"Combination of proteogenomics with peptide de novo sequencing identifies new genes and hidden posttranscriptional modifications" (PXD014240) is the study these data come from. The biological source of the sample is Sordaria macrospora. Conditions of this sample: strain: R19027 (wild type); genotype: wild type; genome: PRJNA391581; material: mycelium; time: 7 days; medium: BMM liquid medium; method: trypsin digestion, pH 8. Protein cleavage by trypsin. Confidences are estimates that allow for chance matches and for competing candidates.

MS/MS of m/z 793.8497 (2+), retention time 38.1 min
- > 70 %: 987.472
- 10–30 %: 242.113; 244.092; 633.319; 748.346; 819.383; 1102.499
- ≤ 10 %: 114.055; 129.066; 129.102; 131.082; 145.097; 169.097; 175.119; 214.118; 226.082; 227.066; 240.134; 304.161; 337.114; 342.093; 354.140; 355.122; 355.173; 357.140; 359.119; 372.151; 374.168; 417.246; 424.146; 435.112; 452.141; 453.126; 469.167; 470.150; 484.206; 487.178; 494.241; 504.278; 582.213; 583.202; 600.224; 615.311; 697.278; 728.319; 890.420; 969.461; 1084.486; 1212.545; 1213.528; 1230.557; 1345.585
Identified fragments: {"y1": 175.119, "y2": 304.161, "y3": 417.246, "y4": 504.278, "y5": 633.319, "y6": 748.346, "y7": 819.383, "y8": 890.420, "y9": 987.472, "y9++": 494.241, "y10": 1102.499, "y11": 1230.557, "y12": 1345.585, "b1": 114.055, "b2": 242.113, "b3": 357.140, "b5": 600.224, "b6": 697.278, "y5-H2O": 615.311, "y9-H2O": 969.461, "y10-H2O": 1084.486, "y11-H2O": 1212.545, "y11-NH3": 1213.528, "y13-H2O++": 728.319, "b5-H2O": 582.213, "b5-NH3": 583.202, "a2": 214.118, "int. PA": 169.097, "int. PAA": 240.134, "int. QD": 244.092, "int. DQD": 359.119, "int. QDQ": 372.151, "int. PAADE": 484.206, "int. QDQD": 487.178}
ID: (+42.01)-AQDQDPAADESLER, probability 0.99
Modifications: acetylation on the N-terminus
Theoretical neutral mass: 1585.6856 Da
Mass error: -0.5 ppm
Explained intensity: 86%
Bonds covered: 13 of 13
Protein match: USP domain-containing protein (SMACR_06496, A0A8S8ZJD6)
Location: 2-15
Neutral mass: 1585.685 Da
Residues the ladder does not order: none